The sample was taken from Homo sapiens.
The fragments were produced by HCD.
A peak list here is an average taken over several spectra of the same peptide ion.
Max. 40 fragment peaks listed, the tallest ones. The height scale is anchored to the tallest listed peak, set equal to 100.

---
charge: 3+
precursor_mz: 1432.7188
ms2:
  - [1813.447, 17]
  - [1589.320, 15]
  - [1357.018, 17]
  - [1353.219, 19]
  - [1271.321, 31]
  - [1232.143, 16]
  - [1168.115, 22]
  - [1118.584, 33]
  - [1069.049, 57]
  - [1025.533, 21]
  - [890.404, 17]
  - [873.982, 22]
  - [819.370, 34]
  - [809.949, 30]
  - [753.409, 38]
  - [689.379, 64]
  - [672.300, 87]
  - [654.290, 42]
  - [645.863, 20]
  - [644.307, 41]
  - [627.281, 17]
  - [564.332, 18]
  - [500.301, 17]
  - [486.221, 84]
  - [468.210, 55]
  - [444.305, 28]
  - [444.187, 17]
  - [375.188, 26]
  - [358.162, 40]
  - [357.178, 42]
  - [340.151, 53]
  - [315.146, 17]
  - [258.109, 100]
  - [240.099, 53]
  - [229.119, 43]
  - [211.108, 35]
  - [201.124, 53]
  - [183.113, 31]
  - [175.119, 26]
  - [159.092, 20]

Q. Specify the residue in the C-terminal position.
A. Arginine [R].

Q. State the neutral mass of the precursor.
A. 4295.135 Da. Working: subtract the proton mass 1.00728 from the m/z, then multiply by 3.

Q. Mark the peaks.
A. 175.119: y1 +R, 444.305: y3 +LR, 500.301: y8 2+, 564.332: y9 2+ +Q, 645.863: y10 2+ +Y, 689.379: y11 2+ +S, 753.409: y12 2+ +Q, 809.949: y13 2+ +L, 873.982: y14 2+ +Q, 1025.533: y17 2+ +SSE, 1069.049: y18 2+ +S, 1118.584: y19 2+ +V, 1168.115: y20 2+ +V, 1232.143: y21 2+ +Q, 1353.219: y23 2+ +NK, 1589.320: y27 2+, 229.119: b2 +EV, 358.162: b3 +E, 486.221: b4 +Q, 672.300: b5 +W, 819.370: b6 +F, 890.404: b7 +A, 211.108: b2-H2O, 340.151: b3-H2O, 468.210: b4-H2O, 654.290: b5-H2O, 201.124: a2, 644.307: a5, 240.099: EQ-H2O internal, 258.109: EQ internal, 315.146: QW internal, 357.178: VEQ internal, 444.187: EQW internal, 159.092: imm W

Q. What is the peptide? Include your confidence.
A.
  EVEQWFATQTEELNKQVVSSSEQLQSYQAEIIELRR	0.99

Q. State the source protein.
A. Keratin, type I cuticular Ha3-I (KRT33A, O76009), residues 242 to 277 (not unique: other genes encoding it, 1).